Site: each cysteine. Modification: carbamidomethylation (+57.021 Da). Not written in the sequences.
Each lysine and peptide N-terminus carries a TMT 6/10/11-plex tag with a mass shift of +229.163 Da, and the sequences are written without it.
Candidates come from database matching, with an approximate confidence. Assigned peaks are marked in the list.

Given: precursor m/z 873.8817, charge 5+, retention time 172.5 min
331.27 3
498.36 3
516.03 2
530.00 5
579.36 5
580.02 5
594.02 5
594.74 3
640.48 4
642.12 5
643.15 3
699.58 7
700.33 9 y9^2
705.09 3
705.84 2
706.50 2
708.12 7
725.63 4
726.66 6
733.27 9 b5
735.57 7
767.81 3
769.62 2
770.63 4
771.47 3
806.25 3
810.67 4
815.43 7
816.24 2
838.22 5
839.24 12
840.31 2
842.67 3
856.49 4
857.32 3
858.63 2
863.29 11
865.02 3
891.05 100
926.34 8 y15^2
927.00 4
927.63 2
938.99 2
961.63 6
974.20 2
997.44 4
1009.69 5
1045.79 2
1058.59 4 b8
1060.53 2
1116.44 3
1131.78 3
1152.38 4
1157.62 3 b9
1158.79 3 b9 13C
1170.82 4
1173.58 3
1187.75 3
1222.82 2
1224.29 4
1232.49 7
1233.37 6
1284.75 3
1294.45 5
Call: GFEGLPDLVSGLNFEAAAAAAAAAAAPAAAAPAPAAEEKK
Confidence: very likely
Chemical formula: C188[13C]12H317N46[15N]3O59 | Precursor error: +2.2 ppm | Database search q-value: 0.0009 | Precursor neutral mass: 4364.372 Da | Residues whose order the peaks leave open: G1-L5, P6-L8, S10-A25, A26-A31, P32-K40

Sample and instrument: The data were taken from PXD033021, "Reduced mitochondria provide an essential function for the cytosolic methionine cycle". Origin (species): Paratrimastix pyriformis. Recorded for this sample: material: cells; tmt channels: differential centrifugation subcellular fractions (LOPIT). Protease: trypsin. Instrument used: Orbitrap Fusion. Fragmentation used: CID. MS2 resolution: low (0.5 m/z tolerance).